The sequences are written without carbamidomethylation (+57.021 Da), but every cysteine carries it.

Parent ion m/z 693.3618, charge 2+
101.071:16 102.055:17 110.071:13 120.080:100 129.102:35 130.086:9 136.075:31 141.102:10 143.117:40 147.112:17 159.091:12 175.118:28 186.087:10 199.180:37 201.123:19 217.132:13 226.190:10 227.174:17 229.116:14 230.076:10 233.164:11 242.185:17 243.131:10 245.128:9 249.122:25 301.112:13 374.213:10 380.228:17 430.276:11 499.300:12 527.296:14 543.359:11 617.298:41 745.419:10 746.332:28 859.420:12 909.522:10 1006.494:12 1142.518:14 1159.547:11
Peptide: LLH[Oxidation]FLEGGEAGAR, probability 90%
PTMs: oxidation on H3 | Chemical formula: C61H96N18O19 | Mass error: -0.6 ppm | Intensity explained: 48% | Bonds covered: 6 of 12 | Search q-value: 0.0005 | From protein: 60S ribosomal protein L7 (PTTT1_LOCUS23247, A0A8J9T5X0) | Location: 215-227 | Neutral mass: 1384.709 Da | Residues the ladder does not order: L5-E6, G7-E9, A10-A12
Fragment assignments:
101.071:16[n/a] 102.055:17[imm(E)] 110.071:13[imm(H)] 120.080:100[imm(F)] 129.102:35[n/a] 130.086:9[n/a] 136.075:31[n/a] 141.102:10[n/a] 143.117:40[n/a] 147.112:17[n/a] 159.091:12[n/a] 175.118:28[y1] 186.087:10[n/a] 199.180:37[a2] 201.123:19[n/a] 217.132:13[n/a] 226.190:10[n/a] 227.174:17[b2] 229.116:14[n/a] 230.076:10[n/a] 233.164:11[n/a] 242.185:17[n/a] 243.131:10[int LE] 245.128:9[n/a] 249.122:25[n/a] 301.112:13[n/a] 374.213:10[y4] 380.228:17[b3] 430.276:11[n/a] 499.300:12[a4] 527.296:14[b4] 543.359:11[n/a] 617.298:41[y7] 745.419:10[n/a] 746.332:28[n/a] 859.420:12[y9] 909.522:10[n/a] 1006.494:12[y10] 1142.518:14[y11-17] 1159.547:11[y11]

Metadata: The sample was obtained from Phaeodactylum tricornutum. Recorded for this sample: material: cells. Enzyme used for proteolysis: trypsin. Measurements were performed with Q Exactive Plus as the instrument.